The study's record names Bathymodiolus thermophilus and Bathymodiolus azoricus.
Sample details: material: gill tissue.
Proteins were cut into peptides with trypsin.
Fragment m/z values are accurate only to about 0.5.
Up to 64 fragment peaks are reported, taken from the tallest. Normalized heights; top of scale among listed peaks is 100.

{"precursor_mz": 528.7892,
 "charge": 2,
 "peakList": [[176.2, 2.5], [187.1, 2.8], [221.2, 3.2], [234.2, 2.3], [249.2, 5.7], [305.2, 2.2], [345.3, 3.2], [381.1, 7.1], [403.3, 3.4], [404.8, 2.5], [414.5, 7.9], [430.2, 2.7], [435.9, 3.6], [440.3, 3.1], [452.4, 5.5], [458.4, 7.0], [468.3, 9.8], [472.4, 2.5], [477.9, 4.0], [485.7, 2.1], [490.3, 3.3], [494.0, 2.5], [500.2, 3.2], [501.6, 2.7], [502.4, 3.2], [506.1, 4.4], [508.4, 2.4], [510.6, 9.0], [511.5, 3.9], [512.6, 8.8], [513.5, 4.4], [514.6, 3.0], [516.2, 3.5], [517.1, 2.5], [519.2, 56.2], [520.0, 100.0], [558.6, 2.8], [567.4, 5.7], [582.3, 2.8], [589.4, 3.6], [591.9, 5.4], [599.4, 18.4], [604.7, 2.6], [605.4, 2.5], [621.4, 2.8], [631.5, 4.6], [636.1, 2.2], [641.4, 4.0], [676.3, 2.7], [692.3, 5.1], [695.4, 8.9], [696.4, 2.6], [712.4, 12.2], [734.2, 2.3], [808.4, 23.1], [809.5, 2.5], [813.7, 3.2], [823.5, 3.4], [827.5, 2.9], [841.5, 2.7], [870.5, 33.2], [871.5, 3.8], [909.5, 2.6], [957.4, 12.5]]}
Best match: VSGTLFFASK (prob. 99%)
Modified residues: none; Chemical formula: C50H77N11O14; Precursor error: -1.2 ppm; Explained intensity: 47%; Backbone bonds with an ion: 7 of 9; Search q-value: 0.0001; Precursor neutral mass: 1055.564 Da
Fragment matches: b2+ (187.1) | y2+ (234.2) | y3+ (305.2) | b4+ (345.3) | b5-H2O+ (440.3) | y4+ (452.4) | b5+ (458.4) | parent-H2O++ (520.0) | y5+ (599.4) | b6+ (605.4) | y6-NH3+ (695.4) | y6-NH3+ 13C (696.4) | y6+ (712.4) | b8+ (823.5) | y8+ (870.5) | y8+ 13C (871.5) | y9+ (957.4)